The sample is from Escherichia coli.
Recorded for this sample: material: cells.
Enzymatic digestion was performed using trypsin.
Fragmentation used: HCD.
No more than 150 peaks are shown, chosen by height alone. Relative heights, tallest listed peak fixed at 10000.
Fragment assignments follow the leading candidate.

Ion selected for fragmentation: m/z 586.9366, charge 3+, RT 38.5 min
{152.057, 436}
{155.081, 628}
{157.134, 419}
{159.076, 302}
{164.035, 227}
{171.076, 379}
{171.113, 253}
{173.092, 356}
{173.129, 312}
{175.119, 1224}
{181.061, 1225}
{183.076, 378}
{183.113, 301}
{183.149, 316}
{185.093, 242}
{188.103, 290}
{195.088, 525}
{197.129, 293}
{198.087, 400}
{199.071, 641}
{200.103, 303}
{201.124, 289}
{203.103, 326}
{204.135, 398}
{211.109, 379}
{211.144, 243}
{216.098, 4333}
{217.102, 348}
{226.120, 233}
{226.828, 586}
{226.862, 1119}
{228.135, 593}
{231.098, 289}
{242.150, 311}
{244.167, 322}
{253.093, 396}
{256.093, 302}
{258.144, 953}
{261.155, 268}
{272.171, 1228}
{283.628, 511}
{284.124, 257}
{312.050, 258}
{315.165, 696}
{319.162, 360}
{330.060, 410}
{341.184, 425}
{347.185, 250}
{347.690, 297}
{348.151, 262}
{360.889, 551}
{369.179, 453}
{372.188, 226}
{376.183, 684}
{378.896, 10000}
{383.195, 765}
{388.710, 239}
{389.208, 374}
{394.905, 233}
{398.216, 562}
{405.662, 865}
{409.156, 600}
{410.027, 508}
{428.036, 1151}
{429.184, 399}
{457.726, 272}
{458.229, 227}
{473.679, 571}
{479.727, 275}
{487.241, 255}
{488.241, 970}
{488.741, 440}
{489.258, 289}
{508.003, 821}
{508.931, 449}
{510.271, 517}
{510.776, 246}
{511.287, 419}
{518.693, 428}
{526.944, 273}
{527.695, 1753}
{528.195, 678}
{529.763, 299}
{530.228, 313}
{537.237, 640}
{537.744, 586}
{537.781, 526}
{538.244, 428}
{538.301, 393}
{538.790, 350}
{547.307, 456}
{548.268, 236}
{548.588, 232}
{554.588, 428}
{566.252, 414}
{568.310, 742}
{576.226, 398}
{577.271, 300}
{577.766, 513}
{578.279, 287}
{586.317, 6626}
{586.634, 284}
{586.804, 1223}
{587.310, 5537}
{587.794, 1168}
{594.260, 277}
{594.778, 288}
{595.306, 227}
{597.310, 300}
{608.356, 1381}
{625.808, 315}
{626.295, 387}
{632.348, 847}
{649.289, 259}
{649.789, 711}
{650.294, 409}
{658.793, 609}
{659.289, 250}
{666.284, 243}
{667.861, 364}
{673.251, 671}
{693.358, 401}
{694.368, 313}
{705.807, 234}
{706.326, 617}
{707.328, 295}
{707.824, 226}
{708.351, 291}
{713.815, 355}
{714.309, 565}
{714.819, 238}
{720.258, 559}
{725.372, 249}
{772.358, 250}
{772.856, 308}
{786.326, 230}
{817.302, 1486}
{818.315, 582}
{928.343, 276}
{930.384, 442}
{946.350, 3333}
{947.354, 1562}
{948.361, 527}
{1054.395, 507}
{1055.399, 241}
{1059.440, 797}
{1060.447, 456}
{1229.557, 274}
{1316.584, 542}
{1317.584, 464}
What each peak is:
ion	m/z
y1	175.119
a2	188.103
b2-H2O	198.087
b2-NH3	199.071
b2	216.098
b2 13C	217.102
internal SGI	258.144
b3	315.165
internal VQSG	372.188
y5^2	473.679
y6^2	530.228
y7-H2O^2	577.766
y9-H2O^2	649.789
y9-H2O^2 13C	650.294
y9^2	658.793
y9^2 13C	659.289
y10-H2O^2	713.815
y10-NH3^2	714.309
y3	720.258
y11^2	772.358
y11^2 13C	772.856
y5-H2O	928.343
y5	946.350
y5 13C	947.354
y5 13C2	948.361
y6	1059.440
y6 13C	1060.447
y8	1229.557
y9	1316.584
y9 13C	1317.584
Assignment: SQVQSGILPEHC[Glutathione]R
ID confidence: favoured
Also possible: SQVQSGILEPHC[Glutathione]R, outside chance
Neutral mass: 1757.788 Da